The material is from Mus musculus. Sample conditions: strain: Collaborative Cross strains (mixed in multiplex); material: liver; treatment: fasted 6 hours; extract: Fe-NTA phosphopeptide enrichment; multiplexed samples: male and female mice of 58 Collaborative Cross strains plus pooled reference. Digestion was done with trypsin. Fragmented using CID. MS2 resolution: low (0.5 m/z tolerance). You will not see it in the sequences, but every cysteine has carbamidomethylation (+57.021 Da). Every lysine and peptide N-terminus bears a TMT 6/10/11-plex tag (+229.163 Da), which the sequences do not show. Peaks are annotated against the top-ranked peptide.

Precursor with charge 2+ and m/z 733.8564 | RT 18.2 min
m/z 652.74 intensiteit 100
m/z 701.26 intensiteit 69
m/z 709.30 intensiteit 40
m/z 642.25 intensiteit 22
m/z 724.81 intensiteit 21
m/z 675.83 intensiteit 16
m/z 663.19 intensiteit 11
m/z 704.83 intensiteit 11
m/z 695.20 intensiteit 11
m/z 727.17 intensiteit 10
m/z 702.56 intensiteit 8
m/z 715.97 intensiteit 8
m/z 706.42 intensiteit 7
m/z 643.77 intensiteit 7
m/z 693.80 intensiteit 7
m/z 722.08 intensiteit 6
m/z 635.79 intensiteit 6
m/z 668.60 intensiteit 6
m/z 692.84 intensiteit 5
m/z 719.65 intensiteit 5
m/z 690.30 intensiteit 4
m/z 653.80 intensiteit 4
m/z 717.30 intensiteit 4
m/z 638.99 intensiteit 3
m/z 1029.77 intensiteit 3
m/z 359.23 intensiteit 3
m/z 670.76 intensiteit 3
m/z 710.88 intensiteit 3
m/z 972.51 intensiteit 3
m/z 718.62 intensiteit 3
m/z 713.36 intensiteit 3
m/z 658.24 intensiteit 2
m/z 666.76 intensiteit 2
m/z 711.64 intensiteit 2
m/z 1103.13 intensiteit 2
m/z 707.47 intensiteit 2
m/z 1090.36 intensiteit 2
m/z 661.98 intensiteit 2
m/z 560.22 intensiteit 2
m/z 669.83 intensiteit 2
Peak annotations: 359.23 [y3], 642.25 [y6], 658.24 [b4], 727.17 [b5-H3PO4], 1090.36 [b8-H2O], 724.81 [precursor-H2O++]
Peptide: GM(+15.99)SHS(+79.97)PSVALR
Conf.: probable, 90%
Alternative assignments: none in contention
PTMs: oxidation on M2 and phosphorylation on S5 | Elemental formula: C55[13C]4H101N17[15N]O21PS | Bonds covered: 3 of 10 | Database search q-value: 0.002 | Species: Mus musculus | Neutral mass: 1465.698 Da